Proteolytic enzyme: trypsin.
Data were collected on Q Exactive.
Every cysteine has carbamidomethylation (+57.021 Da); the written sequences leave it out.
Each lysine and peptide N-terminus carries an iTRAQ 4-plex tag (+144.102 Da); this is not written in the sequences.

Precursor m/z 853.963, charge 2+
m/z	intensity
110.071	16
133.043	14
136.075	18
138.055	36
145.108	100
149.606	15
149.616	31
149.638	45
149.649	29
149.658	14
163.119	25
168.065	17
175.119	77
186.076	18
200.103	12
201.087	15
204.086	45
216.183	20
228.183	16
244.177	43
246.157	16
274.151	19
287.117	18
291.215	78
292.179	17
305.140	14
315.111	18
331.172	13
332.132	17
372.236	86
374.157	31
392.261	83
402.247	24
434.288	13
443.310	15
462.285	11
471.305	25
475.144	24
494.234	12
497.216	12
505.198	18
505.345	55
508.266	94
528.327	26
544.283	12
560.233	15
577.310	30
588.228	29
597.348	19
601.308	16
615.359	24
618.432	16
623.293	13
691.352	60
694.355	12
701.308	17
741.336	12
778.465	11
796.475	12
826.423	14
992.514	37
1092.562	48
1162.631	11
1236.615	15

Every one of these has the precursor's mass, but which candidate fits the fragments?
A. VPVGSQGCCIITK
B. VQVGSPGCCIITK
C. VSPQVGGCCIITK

B

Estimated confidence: secure, 99%
Annotated peaks: 133.043 = imm(C(cam)); 145.108 = tag ion; 216.183 = a1+; 244.177 = b1+; 291.215 = y1+; 315.111 = internal-PGC; 372.236 = b2+; 392.261 = y2+; 443.310 = a3+; 471.305 = b3+; 475.144 = internal-PGCC; 505.345 = y3+; 528.327 = b4+; 588.228 = internal-PGCCI; 597.348 = b5-H2O+; 615.359 = b5+; 618.432 = y4+; 701.308 = internal-PGCCII; 778.465 = y5+; 1092.562 = y8+; 1236.615 = y10+